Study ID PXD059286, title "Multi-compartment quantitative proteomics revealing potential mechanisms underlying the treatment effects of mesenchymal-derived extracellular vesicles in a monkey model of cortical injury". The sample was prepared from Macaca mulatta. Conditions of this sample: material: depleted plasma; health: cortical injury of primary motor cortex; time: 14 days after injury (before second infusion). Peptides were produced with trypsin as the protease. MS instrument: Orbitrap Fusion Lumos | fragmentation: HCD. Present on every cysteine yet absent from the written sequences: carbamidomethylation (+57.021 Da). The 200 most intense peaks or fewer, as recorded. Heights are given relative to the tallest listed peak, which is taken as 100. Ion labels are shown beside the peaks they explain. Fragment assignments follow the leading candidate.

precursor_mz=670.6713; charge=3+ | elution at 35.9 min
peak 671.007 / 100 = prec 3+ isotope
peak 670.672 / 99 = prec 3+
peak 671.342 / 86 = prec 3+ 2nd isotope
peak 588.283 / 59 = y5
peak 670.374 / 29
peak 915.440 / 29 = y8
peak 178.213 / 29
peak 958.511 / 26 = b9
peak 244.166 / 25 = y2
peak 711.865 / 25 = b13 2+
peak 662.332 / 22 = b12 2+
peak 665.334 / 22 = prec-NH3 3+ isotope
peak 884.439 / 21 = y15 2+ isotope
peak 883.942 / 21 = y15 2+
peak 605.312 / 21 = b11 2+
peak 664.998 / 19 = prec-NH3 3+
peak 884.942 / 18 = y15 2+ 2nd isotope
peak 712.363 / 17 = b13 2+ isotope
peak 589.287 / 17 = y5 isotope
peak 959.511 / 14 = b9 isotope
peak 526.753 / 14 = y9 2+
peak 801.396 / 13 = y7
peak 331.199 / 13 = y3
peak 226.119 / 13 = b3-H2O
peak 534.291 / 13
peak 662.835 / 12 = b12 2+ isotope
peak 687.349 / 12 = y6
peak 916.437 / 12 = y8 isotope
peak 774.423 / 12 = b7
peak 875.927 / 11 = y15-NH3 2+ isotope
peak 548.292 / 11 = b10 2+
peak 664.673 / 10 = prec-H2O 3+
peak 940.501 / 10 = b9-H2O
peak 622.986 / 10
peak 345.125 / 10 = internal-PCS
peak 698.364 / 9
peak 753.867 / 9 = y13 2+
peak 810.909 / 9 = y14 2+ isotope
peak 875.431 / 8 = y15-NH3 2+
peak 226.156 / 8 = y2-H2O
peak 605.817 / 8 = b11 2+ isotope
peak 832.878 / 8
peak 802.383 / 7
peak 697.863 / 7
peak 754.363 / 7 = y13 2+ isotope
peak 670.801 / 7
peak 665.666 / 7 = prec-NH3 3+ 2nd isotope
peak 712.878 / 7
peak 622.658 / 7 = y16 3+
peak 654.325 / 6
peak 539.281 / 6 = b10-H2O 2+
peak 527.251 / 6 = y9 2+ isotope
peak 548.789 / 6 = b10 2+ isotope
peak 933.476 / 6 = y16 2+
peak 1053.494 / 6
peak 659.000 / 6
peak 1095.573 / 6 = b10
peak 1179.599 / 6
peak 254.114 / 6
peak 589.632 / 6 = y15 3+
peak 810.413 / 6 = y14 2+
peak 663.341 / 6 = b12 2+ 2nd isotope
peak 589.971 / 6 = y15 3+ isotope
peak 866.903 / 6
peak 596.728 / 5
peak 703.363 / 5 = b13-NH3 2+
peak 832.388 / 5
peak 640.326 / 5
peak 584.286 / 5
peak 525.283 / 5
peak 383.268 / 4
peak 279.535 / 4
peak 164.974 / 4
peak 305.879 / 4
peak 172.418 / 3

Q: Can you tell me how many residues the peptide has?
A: The peptide has 18 residues.

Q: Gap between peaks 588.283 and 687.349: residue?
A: Subtraction gives 99.066, which matches the residue mass of valine (V) (99.068).

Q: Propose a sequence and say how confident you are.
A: GSVFLRNPSHNNVPCSPK (99%)